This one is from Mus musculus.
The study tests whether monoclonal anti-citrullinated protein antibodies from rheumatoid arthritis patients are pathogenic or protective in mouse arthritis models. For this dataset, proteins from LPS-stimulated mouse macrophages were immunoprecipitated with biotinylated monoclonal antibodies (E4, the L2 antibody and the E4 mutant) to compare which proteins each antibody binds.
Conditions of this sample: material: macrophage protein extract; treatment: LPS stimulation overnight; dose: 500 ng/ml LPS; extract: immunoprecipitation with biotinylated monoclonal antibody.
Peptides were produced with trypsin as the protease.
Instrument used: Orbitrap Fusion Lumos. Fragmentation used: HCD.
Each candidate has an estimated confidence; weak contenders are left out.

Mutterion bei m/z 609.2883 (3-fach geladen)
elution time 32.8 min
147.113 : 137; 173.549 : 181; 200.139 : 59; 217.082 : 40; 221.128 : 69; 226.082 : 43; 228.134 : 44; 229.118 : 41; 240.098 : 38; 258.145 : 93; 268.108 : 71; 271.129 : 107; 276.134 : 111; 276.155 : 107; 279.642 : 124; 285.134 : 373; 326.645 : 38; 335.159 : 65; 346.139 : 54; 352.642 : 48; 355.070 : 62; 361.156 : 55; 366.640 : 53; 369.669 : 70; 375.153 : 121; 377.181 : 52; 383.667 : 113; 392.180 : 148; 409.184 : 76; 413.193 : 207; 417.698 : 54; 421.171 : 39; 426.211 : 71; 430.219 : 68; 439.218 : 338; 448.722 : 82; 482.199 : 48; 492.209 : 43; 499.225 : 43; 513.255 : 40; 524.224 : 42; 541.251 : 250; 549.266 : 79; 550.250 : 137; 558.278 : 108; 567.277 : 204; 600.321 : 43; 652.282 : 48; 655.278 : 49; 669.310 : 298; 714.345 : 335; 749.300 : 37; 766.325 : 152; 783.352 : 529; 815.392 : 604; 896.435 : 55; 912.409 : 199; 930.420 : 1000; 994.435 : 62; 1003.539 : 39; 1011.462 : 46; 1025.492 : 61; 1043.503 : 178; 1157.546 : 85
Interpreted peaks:
y1	147.11
y2	276.16
y3	439.22
y4	567.28
y5	714.35
y6	815.39
y7	930.42
y8	1043.50
y9	1157.55
b2	285.13
b3	413.19
b4	541.25
b4++	271.13
b5	669.31
b5++	335.16
b6	783.35
b6++	392.18
b7	896.44
b7++	448.72
b8	1011.46
y2-H2O	258.15
y4-H2O	549.27
y4-NH3	550.25
y7-H2O	912.41
y8-H2O	1025.49
y8-H2O++	513.26
b4-NH3	524.22
b5-NH3	652.28
b5-NH3++	326.65
b6-NH3	766.33
b6-NH3++	383.67
b8-NH3	994.44
NL-CO internal	200.14
DT internal	217.08
NL internal	228.13
LD internal	229.12
FQ internal	276.13
TFQ internal	377.18
QYE internal	421.17
DTFQ internal	492.21
QQQN internal	499.23
Best hit: FHQQQNLDTFQYEK
Assignment confidence: 99%
Modifications: none; Chemical formula: C82H116N22O26; Calculated monoisotopic mass: 1824.8431 Da; Bond coverage: 12 of 13; Organism: Mus musculus; Observed mass: 1824.843 Da